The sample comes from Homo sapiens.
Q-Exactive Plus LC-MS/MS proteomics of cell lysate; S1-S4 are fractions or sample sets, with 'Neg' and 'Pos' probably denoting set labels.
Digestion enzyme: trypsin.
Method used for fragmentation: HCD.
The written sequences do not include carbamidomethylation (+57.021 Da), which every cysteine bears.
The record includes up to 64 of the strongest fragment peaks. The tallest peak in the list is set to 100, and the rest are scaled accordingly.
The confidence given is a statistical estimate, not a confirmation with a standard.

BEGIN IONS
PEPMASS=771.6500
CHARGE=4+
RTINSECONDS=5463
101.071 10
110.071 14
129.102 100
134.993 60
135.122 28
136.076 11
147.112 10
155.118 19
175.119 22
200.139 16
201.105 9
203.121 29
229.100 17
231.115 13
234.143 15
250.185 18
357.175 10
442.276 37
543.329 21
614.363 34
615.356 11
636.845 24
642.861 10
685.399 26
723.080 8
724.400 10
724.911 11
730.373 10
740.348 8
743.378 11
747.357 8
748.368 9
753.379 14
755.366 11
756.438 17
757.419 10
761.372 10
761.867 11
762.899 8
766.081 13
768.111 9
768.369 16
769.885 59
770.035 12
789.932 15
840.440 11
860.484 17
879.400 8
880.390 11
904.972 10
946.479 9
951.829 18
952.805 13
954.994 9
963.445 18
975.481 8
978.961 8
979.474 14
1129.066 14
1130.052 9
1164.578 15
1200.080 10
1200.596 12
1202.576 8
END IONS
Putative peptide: VMSTQRVANTSTQTMGPRPAAAAAAATPAVR
Posterior probability: 90%
Molecular formula: C127H219N43O42S2
Monoisotopic mass: 3082.5764 Da
Intensity explained: 31%
From protein: Polyadenylate-binding protein 1 (PABPC1, P11940)
Protein positions: 476-506
Organism: Homo sapiens
Precursor neutral mass: 3082.571 Da
Order not shown by the fragments: V1-M2, S3-S11, T12-Q13, G16-A22, P28-V30
Interpreted peaks: 101.07 immonium Q, 175.12 y1, 203.12 a2, 231.12 b2, 442.28 y4, 543.33 y5, 614.36 y6, 685.40 y7, 724.40 y16 2+, 753.38 b14 2+, 756.44 y8, 789.93 y17 2+, 840.44 y18 2+, 946.48 y20-NH3 2+, 951.83 y29 3+, 954.99 y20 2+, 1129.07 b22 2+, 1164.58 b23 2+, 1200.08 b24 2+